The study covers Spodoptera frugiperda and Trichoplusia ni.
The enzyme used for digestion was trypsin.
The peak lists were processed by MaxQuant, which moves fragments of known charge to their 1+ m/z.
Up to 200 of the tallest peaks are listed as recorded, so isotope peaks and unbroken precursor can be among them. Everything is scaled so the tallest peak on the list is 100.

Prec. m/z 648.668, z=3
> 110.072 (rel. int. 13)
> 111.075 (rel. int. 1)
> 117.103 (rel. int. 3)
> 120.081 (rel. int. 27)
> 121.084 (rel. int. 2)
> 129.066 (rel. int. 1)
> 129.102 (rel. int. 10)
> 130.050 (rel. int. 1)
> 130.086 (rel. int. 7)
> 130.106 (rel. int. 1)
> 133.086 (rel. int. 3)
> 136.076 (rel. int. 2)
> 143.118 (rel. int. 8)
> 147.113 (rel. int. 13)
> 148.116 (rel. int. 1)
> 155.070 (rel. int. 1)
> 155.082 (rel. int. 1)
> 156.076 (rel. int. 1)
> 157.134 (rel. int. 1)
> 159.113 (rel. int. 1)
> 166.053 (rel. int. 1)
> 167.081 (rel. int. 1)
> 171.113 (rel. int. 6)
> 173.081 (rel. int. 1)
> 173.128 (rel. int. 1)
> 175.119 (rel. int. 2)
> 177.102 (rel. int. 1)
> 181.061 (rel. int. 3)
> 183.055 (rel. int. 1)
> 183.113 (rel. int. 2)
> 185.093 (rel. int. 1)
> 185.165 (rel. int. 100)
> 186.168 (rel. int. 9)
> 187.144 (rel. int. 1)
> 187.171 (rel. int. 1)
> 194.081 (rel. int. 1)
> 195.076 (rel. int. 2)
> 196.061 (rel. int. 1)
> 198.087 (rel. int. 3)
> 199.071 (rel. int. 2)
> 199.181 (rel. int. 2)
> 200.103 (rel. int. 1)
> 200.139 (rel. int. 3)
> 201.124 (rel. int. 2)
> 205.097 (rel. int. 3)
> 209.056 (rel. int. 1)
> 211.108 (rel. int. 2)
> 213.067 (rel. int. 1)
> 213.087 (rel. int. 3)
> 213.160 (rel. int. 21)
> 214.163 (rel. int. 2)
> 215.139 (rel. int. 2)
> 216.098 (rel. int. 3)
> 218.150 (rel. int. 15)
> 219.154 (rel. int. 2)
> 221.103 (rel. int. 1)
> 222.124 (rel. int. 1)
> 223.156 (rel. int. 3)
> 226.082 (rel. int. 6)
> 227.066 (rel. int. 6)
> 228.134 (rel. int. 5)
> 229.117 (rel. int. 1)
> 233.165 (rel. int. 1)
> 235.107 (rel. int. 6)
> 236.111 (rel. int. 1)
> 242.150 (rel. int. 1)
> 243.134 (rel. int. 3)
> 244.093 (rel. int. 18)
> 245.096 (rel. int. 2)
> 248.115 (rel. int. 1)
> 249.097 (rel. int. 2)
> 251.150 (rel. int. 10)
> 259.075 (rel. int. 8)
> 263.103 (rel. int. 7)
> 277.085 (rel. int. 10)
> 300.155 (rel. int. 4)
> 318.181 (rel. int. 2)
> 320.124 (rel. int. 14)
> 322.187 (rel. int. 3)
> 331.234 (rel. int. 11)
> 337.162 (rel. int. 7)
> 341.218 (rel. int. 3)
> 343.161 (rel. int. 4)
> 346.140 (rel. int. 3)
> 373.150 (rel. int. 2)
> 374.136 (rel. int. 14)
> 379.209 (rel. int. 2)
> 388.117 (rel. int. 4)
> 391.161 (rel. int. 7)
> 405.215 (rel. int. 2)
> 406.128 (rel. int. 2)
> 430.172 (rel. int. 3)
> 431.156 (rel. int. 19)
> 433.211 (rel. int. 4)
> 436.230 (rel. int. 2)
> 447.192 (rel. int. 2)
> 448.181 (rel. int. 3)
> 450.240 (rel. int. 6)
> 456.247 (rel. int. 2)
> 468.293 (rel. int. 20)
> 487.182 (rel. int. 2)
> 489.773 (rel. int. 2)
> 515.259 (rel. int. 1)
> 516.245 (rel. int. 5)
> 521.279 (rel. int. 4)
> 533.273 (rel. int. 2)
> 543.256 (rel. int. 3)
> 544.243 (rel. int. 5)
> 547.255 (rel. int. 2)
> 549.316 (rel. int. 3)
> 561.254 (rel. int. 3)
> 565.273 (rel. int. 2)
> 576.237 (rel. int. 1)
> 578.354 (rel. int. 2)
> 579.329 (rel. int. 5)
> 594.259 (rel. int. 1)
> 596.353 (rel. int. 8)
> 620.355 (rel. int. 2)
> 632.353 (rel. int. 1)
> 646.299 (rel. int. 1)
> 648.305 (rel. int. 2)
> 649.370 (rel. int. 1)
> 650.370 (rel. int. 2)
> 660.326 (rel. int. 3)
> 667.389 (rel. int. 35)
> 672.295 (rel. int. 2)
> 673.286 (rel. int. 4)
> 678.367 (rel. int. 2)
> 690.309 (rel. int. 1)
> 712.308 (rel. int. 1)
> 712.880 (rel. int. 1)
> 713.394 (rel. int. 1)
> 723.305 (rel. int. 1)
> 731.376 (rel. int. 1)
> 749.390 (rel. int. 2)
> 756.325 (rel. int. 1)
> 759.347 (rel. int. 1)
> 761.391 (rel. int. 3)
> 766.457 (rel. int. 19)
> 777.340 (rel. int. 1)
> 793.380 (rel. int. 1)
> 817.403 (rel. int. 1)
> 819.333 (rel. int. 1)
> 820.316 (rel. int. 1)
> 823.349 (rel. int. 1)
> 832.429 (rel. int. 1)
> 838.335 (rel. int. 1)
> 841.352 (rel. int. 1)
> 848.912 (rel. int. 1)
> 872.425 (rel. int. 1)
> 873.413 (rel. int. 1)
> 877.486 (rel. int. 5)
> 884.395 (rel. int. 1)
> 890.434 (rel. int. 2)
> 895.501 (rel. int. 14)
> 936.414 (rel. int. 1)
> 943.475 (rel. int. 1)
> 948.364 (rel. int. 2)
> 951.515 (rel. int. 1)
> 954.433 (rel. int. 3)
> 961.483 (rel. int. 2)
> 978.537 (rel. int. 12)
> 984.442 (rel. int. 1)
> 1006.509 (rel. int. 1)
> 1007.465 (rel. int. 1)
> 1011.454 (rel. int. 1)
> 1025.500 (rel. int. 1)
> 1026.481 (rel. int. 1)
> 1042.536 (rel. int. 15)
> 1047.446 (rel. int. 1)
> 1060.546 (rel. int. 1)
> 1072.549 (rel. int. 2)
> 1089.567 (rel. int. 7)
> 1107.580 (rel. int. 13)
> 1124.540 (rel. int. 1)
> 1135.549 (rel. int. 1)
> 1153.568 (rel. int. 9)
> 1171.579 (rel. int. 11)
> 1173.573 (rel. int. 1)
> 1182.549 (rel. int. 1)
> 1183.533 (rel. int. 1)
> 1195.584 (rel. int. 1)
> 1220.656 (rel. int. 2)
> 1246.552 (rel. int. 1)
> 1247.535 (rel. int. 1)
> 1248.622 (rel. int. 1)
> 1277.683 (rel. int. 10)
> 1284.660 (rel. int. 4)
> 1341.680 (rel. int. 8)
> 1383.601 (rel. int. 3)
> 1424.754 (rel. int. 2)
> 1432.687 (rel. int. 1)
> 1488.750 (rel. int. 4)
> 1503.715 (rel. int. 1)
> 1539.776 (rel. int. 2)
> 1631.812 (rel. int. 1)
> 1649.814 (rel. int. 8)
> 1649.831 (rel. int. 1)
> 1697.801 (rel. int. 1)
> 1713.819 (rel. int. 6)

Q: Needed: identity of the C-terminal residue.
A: That is lysine (K).

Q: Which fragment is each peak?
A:
| m/z | ion |
|---|---|
| 185.165 | a2 |
| 667.389 | y6 |
| 120.081 | immonium F |
| 213.160 | b2 |
| 468.293 | y4 |
| 766.457 | y7 |
| 244.093 | QD internal |
| 218.150 | y2 |
| 1042.536 | y9 |
| 320.124 | DFG internal |
| 895.501 | y8 |
| 110.072 | immonium H |
| 1107.580 | y10-CH4SO |
| 147.113 | y1 |
| 978.537 | y9-CH4SO |
| 1171.579 | y10 |
| 331.234 | y3 |
| 277.085 | EM[+15.9949] internal |
| 129.102 | y1-H2O |
| 251.150 | HL internal |
| 1277.683 | y12-CH4SO |
| 1153.568 | y10-H2O |
| 186.168 | a2 isotope |
| 1341.680 | y12 |
| 259.075 | EM[+15.9949]-H2O internal |
| 596.353 | y5 |
| 143.118 | GL-CO internal |
| 263.103 | DF internal |
| 337.162 | AQH internal |
| 130.086 | y1-NH3 |
| 391.161 | QDF internal |
| 1713.819 | y15-H2O |
| 235.107 | DF-CO internal |
| 171.113 | GL internal |
| 228.134 | VQ internal |
| 579.329 | y5-NH3 |
| 877.486 | y8-H2O |
| 388.117 | EM[+15.9949]E-H2O internal |
| 343.161 | VQD internal |
| 1488.750 | y13 |
| 1284.660 | y11 |
| 300.155 | GLE internal |
| 433.211 | DFGL internal |
| 243.134 | LE internal |
| 448.181 | QDFG internal |
| 223.156 | HL-CO internal |
| 205.097 | FG internal |
| 322.187 | HLA internal |
| 341.218 | b3 |
| 216.098 | QD-CO internal |
| 200.139 | y2-H2O |
| 890.434 | b16-H2O++ |
| 406.128 | EM[+15.9949]E internal |
| 318.181 | FGL internal |
| 211.108 | EV-H2O internal |
| 201.124 | y2-NH3 |
| 121.084 | immonium F isotope |
| 436.230 | VAQH internal |
| 1220.656 | y11-CH4SO |
| 379.209 | QHL internal |
| 447.192 | GLEM[+15.9949] internal |
| 214.163 | b2 isotope |
| 1539.776 | y14-CH4SO |
| 456.247 | b4 |
| 215.139 | LE-CO internal |
| 1424.754 | y13-CH4SO |
| 245.096 | QD internal isotope |
| 219.154 | y2 isotope |
| 1025.500 | y9-NH3 |
| 148.116 | y1 isotope |
| 229.117 | EV internal |
| 793.380 | y14-H2O++ |
| 200.103 | AQ internal |
| 111.075 | immonium H isotope |
| 236.111 | DF-CO internal isotope |
| 177.102 | FG-CO internal |
| 187.171 | a2 2nd isotope |
| 130.106 | y1-H2O isotope |

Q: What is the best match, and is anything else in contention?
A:
1. LVQDFGLEM[+15.9949]EVAQHLAK (99%)

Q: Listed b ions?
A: b2, b3 and b4.

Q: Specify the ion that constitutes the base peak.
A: The peak at m/z 185.165 comes from a2, that is, the first 2 residues (LV), charge 1+, minus CO.

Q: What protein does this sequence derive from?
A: Glycerol-3-phosphate dehydrogenase (SFRICE_013357, A0A2H1VKH5, Spodoptera frugiperda), residues 475 to 491; it is shared, with other genes numbering 2.